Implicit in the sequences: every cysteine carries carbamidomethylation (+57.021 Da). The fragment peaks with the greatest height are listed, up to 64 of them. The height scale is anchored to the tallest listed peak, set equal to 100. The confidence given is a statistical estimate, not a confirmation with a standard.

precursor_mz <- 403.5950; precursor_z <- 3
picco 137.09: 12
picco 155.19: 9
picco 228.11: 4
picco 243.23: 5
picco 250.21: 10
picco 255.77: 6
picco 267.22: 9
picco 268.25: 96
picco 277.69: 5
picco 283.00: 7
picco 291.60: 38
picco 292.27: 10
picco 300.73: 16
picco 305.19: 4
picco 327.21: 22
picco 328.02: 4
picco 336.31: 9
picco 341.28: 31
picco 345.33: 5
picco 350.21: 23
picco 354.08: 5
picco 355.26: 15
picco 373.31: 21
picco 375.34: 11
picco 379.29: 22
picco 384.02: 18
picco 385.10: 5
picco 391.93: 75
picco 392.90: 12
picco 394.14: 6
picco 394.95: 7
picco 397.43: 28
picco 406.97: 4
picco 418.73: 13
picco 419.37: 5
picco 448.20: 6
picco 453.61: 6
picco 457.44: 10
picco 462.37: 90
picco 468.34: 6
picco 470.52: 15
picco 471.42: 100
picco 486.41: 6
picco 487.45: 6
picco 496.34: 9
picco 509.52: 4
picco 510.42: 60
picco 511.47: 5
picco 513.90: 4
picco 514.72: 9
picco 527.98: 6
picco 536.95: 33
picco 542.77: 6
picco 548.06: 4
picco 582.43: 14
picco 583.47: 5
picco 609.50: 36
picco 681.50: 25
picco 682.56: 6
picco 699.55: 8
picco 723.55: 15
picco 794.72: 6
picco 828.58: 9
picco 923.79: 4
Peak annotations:
b8++: 471.42
y2: 268.25
b8-H2O++: 462.37
y4: 510.42
y5: 609.50
y9++: 536.95
b6-H2O++: 341.28
y3: 397.43
b6-H2O: 681.50
b6++: 350.21
y3-H2O: 379.29
b3: 373.31
b5++: 300.73
b3-H2O: 355.26
y6: 723.55
b5-H2O: 582.43
y7++: 418.73
y2-H2O: 250.21
y1: 155.19
b6: 699.55
y4++: 255.77
b4-H2O: 468.34
b6-H2O 13C: 682.56
b4: 486.41
y4 13C: 511.47
a3: 345.33
b5-H2O 13C: 583.47
b7++: 406.97
y5++: 305.19
Top hit: K(+8)VHINVIEIK(+8) (0.99)
Mods: a heavy SILAC label on K1 and a heavy SILAC label on K10
Chemical formula: C43[13C]12H97N11[15N]4O14
Matched intensity: 66%
Backbone bonds with an ion: 8 of 9
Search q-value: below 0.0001
Protein match: Small ribosomal subunit protein uS3 (rpsC, A6QJ86)
Position in protein: 97-106
Organism: Staphylococcus aureus
Measured neutral mass: 1207.763 Da
Order not shown by the fragments: V2-H3

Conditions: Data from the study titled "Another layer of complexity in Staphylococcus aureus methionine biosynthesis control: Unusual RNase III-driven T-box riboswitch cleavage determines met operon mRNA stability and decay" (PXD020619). Taxonomy: Staphylococcus aureus subsp. aureus str. Newman. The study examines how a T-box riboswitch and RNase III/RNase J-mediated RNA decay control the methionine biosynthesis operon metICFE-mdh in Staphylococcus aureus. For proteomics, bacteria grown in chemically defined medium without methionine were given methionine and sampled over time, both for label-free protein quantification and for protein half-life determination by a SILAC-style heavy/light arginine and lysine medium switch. enzyme=trypsin. Fragmentation: CID. Low-resolution MS/MS; allow 0.5 m/z on fragment masses.